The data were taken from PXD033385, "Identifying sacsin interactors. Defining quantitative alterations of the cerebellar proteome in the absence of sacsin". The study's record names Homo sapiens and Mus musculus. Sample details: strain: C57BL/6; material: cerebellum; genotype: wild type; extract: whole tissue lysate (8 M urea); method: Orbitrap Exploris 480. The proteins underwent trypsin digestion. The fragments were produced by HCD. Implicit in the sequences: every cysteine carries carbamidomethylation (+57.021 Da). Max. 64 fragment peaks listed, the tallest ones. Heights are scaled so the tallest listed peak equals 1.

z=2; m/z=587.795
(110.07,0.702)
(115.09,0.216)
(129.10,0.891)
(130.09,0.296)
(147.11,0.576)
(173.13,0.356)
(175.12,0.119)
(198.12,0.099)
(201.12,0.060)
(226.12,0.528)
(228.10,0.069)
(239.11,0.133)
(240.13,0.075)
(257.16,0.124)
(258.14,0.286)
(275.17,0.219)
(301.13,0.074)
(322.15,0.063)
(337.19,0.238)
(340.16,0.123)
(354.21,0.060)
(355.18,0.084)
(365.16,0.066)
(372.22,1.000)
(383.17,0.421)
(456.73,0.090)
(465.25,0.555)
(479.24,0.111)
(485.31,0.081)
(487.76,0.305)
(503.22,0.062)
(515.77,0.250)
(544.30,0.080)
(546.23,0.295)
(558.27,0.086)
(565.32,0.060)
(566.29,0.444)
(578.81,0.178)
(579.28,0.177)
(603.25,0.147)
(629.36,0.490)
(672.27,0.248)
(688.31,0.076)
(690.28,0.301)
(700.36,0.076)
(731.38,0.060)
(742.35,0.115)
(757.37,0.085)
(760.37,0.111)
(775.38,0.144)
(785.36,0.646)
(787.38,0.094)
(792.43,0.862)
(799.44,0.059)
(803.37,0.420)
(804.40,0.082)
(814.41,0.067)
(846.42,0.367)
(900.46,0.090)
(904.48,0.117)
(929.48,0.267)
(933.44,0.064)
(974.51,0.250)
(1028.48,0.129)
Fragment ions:
  147.11 y1 +K
  275.17 y2 +Q
  372.22 y3 +P
  485.31 y4 +L
  629.36 y6 +GS
  792.43 y7 +Y
  929.48 y8 +H
  465.25 y8^2
  515.77 y9^2 +T
  383.17 b3 +(+43.01)-TTH
  546.23 b4 +Y
  603.25 b5 +G
  690.28 b6 +S
  803.37 b7 +L
  1028.48 b9 +PQ
  129.10 y1-H2O
  130.09 y1-NH3
  257.16 y2-H2O
  258.14 y2-NH3
  354.21 y3-H2O
  456.73 y8-NH3^2
  228.10 b2-H2O
  365.16 b3-H2O
  672.27 b6-H2O
  785.36 b7-H2O
  775.38 a7
  579.28 parent-NH3^2
  173.13 internal-SL-CO
  198.12 internal-PQ-CO
  201.12 internal-SL
  226.12 internal-PQ
  239.11 internal-TH
  301.13 internal-HY
  110.07 H immonium
Peptide call: (+43.01)-TTHYGSLPQK (prob. 90%)
Mods: carbamylation on the N-terminus; Formula: C51H79N15O17; Monoisotopic mass: 1173.5778 Da; Explained intensity: 74%; Protein: Myelin basic protein (Mbp, P04370); Taxon: Mus musculus; Neutral mass: 1173.575 Da